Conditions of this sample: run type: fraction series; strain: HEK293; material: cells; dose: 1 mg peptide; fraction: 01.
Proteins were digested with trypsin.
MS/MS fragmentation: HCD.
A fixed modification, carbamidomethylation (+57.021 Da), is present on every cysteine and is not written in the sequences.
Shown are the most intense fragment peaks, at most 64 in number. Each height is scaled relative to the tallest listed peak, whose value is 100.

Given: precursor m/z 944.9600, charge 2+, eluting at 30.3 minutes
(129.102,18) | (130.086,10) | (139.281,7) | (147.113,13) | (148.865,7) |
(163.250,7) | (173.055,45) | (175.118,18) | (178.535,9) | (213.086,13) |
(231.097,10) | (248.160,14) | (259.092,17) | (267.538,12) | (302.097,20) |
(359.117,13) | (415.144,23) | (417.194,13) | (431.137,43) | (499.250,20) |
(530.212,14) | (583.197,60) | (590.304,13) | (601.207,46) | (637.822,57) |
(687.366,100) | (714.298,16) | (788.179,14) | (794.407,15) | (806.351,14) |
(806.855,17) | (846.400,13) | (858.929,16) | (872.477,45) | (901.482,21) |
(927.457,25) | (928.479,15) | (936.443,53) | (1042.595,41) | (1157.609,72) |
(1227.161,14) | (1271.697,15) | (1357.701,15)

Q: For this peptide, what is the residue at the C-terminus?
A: Lysine, symbol K.

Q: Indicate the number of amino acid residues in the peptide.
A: It contains 17 residues.

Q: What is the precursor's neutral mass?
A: The m/z less the proton mass (1.00728), all multiplied by 2, is 1887.905 Da.

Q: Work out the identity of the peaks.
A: 147.113 y1 | 248.160 y2 | 590.304 y5 | 687.366 y6 | 872.477 y8 | 1042.595 y10 | 1157.609 y11 | 1357.701 y13 | 794.407 y15²⁺ | 858.929 y16²⁺ | 173.055 b1 | 302.097 b2 | 431.137 b3 | 129.102 y1-H2O | 130.086 y1-NH3 | 601.207 b5-H2O | 714.298 b6-H2O | 936.443 parent-NH3²⁺ | 213.086 internal-ET-H2O | 231.097 internal-ET | 259.092 internal-EE | 417.194 internal-TSID

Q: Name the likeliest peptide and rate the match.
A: {"[+43.0058]-EEETSIDVAGKPNEVTK": "99%"}

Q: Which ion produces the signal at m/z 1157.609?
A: Ion: y11. m/z: 1157.609. Corresponds to the last 11 residues (DVAGKPNEVTK), charge 1+.